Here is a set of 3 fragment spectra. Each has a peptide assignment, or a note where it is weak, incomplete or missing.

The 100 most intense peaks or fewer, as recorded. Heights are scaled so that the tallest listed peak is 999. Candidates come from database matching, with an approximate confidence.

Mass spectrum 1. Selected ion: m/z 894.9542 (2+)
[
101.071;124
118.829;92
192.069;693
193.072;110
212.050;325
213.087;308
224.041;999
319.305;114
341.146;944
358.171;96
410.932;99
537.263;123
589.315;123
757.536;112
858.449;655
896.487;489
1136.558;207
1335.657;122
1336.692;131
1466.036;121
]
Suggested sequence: PDQLTVYNPATGE[Methyl]EIK
Confidence: very low, 20%
Not ruled out: PDQLTVYNPATGEE[Methyl]IK - very low, 20%
Same sequence; the site is what is uncertain.
Fragment ions for the leading candidate: y5 (589.315); y8 +PAT (858.449); y12 (1335.657); b2 +PD (213.087); b3 +Q (341.146); b5-H2O (537.263); immonium Q (101.071)

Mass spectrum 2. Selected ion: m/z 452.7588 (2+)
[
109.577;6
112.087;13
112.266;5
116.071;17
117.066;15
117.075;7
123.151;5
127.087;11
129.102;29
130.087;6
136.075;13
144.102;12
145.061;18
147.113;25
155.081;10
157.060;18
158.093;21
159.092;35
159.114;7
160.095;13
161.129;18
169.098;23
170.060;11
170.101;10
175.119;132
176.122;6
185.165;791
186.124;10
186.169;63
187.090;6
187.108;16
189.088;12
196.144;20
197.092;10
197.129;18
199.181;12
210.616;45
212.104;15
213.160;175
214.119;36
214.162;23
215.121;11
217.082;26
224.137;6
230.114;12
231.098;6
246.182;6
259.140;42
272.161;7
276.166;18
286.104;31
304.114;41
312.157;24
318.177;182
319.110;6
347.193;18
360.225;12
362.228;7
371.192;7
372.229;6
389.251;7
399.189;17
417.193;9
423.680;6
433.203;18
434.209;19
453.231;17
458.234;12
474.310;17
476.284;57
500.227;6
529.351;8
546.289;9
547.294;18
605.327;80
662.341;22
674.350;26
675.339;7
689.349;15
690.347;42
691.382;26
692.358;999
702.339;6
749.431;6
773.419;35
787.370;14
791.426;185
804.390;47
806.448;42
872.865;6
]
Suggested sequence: no peptide assigned

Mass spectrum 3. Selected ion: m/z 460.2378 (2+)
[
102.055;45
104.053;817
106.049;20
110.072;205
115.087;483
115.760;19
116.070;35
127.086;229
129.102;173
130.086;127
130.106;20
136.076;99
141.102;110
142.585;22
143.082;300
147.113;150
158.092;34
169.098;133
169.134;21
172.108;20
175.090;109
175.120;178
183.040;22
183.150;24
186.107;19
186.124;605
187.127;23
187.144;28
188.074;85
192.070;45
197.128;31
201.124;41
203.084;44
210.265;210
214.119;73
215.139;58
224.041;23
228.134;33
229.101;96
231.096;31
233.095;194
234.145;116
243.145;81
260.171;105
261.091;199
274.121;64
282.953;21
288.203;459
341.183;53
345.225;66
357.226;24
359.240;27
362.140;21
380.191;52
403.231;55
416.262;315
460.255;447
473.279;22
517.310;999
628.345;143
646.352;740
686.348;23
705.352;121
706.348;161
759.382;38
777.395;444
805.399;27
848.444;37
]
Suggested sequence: AAMETGVAR[Methyl]
Confidence: low, 40%
Not ruled out: none
Fragment ions: y2 +AR[Methyl] (260.171); y3 +V (359.240); y4 +G (416.262); y5 +T (517.310); y6 +E (646.352); y7 +M (777.395); b2 +AA (143.082); b3 +M (274.121); y1-NH3 (172.108); y2-NH3 (243.145); y6-H2O (628.345); y7-H2O (759.382); y7-H2O^2+ (380.191); a2 (115.087); int. AM-CO (175.090); int. AM (203.084); int. GVA (228.134); int. ET (231.096); int. ME-CO (233.095); int. ME (261.091); int. MET (362.140); immonium E (102.055); immonium M (104.053)

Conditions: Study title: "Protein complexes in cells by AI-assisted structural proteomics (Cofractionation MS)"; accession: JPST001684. The sample derives from Bacillus subtilis subsp. subtilis str. 168. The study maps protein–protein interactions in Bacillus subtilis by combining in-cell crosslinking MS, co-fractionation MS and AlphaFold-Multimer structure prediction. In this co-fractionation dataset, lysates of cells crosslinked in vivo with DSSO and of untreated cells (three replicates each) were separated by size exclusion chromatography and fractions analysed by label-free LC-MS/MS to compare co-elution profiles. Digestion enzyme: trypsin. The instrument used was Q Exactive.